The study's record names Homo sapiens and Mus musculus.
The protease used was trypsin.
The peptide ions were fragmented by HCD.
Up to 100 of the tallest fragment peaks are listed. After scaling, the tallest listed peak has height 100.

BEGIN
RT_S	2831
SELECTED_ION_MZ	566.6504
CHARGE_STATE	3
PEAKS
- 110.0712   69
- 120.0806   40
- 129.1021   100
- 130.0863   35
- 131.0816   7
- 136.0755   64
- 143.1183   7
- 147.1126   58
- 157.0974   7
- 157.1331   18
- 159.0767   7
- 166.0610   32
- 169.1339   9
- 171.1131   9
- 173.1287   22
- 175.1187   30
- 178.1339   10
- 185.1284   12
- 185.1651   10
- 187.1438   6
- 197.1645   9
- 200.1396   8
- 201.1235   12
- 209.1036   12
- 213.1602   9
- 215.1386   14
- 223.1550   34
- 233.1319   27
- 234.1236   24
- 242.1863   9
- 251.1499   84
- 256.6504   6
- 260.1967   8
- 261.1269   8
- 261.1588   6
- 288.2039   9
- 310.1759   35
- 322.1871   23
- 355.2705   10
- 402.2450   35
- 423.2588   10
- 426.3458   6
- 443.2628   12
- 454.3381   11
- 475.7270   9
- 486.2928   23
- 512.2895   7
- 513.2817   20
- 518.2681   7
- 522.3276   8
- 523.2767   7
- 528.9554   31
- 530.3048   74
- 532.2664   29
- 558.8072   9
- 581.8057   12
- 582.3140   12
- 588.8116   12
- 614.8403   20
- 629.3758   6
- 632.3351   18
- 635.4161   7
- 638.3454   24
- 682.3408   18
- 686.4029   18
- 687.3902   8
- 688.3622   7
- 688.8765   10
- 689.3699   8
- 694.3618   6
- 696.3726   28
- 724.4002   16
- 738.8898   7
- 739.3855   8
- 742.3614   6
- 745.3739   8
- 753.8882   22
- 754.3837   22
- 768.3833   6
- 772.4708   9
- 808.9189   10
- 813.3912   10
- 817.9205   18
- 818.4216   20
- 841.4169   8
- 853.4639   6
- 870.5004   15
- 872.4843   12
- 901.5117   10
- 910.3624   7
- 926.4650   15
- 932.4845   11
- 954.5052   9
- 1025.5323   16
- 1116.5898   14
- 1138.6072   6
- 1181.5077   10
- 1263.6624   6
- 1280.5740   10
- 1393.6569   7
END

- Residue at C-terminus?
  K (lysine).

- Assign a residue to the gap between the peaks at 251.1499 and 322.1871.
  Gap 71.0372: alanine (A), residue mass 71.0371.

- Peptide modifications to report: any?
  No reportable modification.

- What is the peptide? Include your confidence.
  LHALFSQEHLVIYK
ID confidence: confident

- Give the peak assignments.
  147.1126	y1
310.1759	y2
423.2588	y3
522.3276	y4
635.4161	y5
772.4708	y6
901.5117	y7
558.8072	y9²⁺
1263.6624	y10
632.3351	y10²⁺
688.8765	y11²⁺
724.4002	y12²⁺
528.9554	y13³⁺
251.1499	b2
322.1871	b3
926.4650	b8
532.2664	b9²⁺
588.8116	b10²⁺
638.3454	b11²⁺
129.1021	y1-H2O
130.0863	y1-NH3
223.1550	a2
110.0712	immonium H
120.0806	immonium F
136.0755	immonium Y
Another precursor seems to contribute: KLLVSSEDYGRDLTGVQNLR (4+, m/z 566.56): y1 175.1187, b2 242.1863, y2 288.2039, b3 355.2705, y3 402.2450, b4 454.3381, y4 530.3048, y5 629.3758